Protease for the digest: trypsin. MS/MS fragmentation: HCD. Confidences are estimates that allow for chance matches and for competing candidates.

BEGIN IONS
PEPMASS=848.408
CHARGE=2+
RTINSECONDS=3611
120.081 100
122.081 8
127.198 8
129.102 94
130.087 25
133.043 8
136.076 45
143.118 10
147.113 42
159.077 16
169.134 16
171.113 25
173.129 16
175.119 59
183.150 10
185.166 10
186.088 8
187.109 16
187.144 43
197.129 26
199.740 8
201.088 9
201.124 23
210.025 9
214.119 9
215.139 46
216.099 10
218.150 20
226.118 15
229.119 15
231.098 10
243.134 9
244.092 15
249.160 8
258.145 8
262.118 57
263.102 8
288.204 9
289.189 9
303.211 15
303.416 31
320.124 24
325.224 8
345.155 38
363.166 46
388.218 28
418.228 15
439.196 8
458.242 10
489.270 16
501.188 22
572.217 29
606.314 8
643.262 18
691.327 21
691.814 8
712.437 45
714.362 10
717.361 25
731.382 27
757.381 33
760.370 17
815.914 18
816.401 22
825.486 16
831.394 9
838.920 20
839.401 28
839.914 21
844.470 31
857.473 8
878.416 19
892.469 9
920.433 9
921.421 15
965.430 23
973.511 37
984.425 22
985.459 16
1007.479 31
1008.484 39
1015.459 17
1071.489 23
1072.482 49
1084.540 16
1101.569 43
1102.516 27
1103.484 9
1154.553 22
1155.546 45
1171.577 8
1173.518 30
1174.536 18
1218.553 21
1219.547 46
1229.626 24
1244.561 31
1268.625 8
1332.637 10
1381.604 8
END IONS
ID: FDGFQQELNANEKR, near certain, 99%
Monoisotopic mass: 1694.8012 Da | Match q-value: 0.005 | Neutral mass: 1694.801 Da
Peak identities: 120.081 = immonium F, 175.119 = y1, 263.102 = b2, 303.211 = y2, 320.124 = b3, 606.314 = y10-H2O++, 714.362 = y6-NH3, 717.361 = y12++, 731.382 = y6, 839.401 = prec-H2O++, 844.470 = y7, 965.430 = b8, 973.511 = y8, 1084.540 = y9-NH3, 1101.569 = y9, 1229.626 = y10
Likely also present: FNTLFSGM(ox)QYAEAAK (2+), giving 147.113 = y1, 218.150 = y2, 262.118 = b2, 289.189 = y3, 363.166 = b3, 418.228 = y4, 489.270 = y5, 1218.553 = y11